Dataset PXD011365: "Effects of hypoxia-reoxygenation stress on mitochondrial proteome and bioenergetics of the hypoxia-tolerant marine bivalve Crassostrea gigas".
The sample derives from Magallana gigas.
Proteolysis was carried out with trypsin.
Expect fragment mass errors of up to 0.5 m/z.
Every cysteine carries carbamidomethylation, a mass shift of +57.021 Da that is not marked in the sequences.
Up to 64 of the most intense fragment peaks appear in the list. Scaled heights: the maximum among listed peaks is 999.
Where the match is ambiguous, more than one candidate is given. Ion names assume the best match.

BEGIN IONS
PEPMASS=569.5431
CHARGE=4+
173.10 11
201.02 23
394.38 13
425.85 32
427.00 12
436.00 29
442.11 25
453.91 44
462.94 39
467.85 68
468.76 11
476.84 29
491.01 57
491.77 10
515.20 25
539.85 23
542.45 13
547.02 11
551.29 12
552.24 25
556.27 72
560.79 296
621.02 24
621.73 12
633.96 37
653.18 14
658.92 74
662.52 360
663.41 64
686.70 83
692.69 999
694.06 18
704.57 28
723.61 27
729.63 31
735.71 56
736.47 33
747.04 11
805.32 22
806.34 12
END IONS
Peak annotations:
ion	m/z
y7^2+	425.85
y11^2+	633.96
y12^2+ +G	662.52
y18^3+	692.69
b2 +AE	201.02
b7	805.32
b8^2+ +F	476.84
y18-H2O^3+ or y18-NH3^3+	686.70
b7 isotope	806.34
Top hit: AETLKDFFGETGELKDFLSK (0.90)
Mods: none | Elemental formula: C104H159N23O34 | Calculated monoisotopic mass: 2274.1420 Da | Error: +0.6 ppm | Matched intensity: 57% | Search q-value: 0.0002